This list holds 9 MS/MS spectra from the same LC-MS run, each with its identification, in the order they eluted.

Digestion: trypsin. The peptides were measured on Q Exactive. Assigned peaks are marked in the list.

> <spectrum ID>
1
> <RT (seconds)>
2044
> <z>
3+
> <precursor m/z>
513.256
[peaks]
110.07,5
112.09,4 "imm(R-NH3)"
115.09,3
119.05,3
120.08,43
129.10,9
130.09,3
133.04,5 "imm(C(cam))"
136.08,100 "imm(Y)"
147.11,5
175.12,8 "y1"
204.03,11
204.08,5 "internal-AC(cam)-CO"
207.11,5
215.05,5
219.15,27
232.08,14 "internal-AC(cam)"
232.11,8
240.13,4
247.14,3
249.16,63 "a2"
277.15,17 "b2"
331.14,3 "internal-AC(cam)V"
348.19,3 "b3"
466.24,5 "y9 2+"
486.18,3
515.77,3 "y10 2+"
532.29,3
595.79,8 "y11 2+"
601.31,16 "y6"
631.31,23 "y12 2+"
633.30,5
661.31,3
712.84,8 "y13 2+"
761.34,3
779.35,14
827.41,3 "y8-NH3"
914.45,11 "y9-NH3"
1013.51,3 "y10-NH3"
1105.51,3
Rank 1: LYAC(cam)VSSRPGQSGR (0.99)

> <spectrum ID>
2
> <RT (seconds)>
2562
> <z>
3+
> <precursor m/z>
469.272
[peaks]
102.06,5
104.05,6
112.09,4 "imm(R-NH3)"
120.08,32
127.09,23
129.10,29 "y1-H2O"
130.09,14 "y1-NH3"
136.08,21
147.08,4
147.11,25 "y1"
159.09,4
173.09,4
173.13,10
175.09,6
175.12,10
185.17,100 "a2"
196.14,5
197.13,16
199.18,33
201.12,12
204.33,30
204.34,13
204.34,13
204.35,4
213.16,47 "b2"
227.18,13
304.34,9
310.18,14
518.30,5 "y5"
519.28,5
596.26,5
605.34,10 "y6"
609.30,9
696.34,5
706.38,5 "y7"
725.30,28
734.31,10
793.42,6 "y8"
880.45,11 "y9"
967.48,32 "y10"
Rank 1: IVLLSSSTSGGTRK (0.99)

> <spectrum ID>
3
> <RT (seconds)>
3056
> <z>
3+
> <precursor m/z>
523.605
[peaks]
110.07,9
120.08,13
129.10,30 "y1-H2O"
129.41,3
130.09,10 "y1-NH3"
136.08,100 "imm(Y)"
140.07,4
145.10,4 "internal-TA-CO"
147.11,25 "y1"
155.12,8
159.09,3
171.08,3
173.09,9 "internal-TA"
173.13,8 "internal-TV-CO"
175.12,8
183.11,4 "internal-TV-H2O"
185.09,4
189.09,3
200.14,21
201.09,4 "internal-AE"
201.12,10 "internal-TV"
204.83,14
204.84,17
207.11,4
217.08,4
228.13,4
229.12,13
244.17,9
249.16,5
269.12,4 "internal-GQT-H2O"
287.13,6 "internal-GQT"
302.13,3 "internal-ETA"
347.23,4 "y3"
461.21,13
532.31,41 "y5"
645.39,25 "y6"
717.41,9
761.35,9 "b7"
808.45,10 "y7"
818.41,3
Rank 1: MKETAEAYLGQTVK (0.90)

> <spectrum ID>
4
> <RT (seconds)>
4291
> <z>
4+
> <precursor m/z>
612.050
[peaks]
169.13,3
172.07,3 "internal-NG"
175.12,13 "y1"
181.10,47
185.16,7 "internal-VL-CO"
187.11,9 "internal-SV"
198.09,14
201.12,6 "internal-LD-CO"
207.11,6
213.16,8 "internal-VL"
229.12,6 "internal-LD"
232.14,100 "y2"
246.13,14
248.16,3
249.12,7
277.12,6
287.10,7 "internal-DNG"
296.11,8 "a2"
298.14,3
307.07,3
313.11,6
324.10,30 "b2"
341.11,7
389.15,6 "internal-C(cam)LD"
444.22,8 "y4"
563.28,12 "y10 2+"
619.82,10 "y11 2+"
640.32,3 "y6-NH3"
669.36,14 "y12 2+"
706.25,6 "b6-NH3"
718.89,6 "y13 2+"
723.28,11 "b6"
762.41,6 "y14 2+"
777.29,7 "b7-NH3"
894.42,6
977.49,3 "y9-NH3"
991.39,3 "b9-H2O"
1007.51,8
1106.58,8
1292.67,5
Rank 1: YC(cam)LDNGAQSVVLMSHLGRPDGR (0.90)

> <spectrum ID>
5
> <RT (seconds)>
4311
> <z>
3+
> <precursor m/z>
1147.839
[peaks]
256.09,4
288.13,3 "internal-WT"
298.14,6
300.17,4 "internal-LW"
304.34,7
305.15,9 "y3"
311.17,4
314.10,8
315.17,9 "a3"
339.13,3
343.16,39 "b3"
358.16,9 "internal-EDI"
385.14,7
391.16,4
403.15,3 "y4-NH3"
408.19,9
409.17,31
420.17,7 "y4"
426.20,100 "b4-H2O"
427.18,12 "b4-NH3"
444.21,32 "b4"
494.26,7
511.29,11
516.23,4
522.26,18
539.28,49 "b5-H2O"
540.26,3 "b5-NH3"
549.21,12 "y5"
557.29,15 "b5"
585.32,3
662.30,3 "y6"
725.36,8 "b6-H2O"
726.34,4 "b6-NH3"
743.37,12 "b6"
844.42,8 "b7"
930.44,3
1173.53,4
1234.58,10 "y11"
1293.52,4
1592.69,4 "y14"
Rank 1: DNLTLWTSETSDKNEDNEDTKVEDIEDSAQ (0.90)

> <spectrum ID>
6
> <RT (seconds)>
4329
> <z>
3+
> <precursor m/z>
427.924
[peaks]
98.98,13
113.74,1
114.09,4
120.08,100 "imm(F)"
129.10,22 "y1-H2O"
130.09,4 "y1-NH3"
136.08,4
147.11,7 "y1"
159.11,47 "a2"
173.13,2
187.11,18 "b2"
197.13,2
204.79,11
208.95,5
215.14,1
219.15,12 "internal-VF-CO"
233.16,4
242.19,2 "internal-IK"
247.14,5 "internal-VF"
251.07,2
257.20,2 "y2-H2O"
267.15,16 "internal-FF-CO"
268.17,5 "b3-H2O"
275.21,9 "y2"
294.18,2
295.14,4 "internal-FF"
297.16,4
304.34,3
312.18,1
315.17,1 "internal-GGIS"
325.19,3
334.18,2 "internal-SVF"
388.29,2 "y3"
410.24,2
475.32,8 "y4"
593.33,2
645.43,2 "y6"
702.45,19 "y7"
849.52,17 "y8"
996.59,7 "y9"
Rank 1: VSVFFGGISIKK (0.99)

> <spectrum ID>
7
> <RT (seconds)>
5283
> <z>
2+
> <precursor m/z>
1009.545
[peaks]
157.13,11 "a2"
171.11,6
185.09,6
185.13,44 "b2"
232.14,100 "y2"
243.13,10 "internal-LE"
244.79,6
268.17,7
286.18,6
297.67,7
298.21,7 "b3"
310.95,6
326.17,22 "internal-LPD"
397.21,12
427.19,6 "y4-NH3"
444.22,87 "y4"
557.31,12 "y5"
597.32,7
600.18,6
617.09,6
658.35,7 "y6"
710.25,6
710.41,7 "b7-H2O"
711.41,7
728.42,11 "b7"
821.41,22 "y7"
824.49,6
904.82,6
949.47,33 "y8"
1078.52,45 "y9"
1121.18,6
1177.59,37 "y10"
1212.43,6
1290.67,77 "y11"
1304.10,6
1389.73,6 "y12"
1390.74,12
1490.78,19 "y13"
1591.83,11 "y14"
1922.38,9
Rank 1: LALETTVLVEQYTLPDGR (0.99)

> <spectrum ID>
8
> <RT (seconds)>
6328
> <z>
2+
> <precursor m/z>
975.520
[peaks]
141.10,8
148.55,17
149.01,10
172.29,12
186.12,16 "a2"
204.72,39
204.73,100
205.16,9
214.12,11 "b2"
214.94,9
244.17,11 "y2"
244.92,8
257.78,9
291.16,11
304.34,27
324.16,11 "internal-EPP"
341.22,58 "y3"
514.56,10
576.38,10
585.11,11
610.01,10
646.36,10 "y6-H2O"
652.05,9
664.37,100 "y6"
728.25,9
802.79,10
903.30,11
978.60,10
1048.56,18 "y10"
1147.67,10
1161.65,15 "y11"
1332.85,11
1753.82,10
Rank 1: NVFDEAILAALEPPEPPK (0.90)

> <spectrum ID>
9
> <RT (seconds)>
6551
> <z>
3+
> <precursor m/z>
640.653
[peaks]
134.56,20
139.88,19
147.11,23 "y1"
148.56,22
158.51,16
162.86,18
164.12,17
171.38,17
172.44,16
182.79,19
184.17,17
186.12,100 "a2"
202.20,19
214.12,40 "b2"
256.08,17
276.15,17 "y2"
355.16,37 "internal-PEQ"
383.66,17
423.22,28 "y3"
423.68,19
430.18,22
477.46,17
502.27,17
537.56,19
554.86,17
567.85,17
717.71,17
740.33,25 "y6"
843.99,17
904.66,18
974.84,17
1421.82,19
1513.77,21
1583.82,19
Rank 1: NVAPEQLSEVLDAMFEK (0.90)